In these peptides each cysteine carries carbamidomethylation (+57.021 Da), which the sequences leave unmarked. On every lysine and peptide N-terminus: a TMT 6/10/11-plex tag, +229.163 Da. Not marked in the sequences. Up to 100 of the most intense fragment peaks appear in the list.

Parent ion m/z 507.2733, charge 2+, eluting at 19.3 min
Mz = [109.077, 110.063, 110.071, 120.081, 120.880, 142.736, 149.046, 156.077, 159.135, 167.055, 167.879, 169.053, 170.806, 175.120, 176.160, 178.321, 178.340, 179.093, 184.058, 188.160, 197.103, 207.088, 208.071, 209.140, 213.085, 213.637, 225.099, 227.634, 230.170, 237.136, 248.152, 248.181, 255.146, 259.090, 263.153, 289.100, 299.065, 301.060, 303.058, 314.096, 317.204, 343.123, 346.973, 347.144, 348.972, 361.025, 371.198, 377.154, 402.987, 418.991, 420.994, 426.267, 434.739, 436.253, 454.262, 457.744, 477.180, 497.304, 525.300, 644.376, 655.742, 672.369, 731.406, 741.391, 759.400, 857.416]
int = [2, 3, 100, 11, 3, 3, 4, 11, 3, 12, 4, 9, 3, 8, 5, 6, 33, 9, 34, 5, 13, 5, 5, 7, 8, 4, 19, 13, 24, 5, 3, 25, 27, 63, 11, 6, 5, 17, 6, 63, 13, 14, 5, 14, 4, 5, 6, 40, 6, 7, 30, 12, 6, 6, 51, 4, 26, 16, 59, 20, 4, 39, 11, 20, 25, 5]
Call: SHAFSHV
Confidence: 95%
Modifications: only the fixed ones
Formula: C43[13C]4H69N12[15N]O12
Monoisotopic mass: 1012.5293 Da
Precursor mass error: +2.7 ppm
Matched intensity: 43%
Protein match: PDZ and LIM domain protein 7 (PDLIM7, Q9NR12)
Residues: 451-457
Residues whose order the peaks leave open: H6-V7
Fragment assignments: H immonium = 110.071, b3 = 525.300, b2 = 454.262, b4 = 672.369, y2 = 255.146, b5 = 759.400, intact tag = 230.170, b5-H2O = 741.391, a4 = 644.376, a3 = 497.304, b1 = 317.204, a2 = 426.267, F immonium = 120.081, a5 = 731.406, b5-H2O++ = 371.198, b2-H2O = 436.253, y2-H2O = 237.136

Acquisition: Taxonomy: Homo sapiens. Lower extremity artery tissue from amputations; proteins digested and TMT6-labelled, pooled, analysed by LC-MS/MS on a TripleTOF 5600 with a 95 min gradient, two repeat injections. Sample details: material: lower extremity artery. Protease: trypsin. Which instrument and fragmentation? TripleTOF 5600 and HCD.